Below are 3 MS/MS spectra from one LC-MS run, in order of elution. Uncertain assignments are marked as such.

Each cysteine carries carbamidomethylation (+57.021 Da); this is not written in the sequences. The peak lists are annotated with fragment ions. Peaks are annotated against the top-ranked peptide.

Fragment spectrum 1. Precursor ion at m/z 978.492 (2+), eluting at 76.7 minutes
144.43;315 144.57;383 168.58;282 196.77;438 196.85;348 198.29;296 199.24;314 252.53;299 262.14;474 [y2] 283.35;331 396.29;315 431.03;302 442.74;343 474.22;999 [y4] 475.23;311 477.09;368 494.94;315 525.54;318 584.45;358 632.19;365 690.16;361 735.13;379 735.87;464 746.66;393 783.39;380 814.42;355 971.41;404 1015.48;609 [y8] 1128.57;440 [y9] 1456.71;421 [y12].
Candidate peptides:
* VTEGLNDVILYHQPDDK, highly likely, 90%
Calculated mass: 1954.9636 Da

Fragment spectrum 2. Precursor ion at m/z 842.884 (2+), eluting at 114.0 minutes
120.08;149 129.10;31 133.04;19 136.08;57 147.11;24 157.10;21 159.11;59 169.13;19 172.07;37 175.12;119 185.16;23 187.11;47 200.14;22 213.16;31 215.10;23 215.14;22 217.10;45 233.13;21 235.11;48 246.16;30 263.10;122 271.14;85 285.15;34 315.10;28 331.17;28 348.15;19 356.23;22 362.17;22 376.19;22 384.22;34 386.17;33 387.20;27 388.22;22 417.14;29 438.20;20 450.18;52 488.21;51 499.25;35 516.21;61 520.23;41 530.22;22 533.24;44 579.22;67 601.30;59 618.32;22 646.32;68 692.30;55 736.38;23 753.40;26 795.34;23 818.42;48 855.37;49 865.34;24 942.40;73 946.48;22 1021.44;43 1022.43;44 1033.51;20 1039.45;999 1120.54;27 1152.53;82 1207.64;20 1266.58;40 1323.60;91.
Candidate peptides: no peptide assigned

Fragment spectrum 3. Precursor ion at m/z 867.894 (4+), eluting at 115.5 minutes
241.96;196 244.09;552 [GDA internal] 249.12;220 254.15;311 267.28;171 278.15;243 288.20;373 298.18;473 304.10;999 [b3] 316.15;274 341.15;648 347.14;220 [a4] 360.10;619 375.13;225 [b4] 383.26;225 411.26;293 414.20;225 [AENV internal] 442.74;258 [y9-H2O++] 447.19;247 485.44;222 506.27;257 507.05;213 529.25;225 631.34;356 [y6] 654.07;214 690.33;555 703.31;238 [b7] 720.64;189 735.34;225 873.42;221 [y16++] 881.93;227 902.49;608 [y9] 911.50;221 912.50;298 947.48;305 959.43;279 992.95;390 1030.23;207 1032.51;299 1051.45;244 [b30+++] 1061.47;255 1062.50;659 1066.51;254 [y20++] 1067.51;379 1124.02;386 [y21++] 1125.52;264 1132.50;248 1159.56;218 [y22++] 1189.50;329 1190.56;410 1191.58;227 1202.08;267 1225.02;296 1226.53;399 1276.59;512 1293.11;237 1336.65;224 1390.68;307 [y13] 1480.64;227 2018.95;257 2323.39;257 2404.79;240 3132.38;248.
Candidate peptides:
* MGDASLQDSM(ox)VADGLTDAFHGYHMGITAENVAK, highly likely, 90%
Calculated mass: 3467.5432 Da

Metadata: The sample comes from Dicentrarchus labrax. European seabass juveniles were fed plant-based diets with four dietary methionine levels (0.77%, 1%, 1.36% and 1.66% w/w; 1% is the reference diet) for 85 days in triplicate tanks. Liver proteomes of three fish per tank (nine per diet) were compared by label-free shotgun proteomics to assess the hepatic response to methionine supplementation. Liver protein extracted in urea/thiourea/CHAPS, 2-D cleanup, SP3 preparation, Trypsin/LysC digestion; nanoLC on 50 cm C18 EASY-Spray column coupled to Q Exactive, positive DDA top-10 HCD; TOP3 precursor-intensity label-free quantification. Sample details: material: liver; time: 85 days of feeding. Proteolytic enzyme: trypsin. Run on Q Exactive.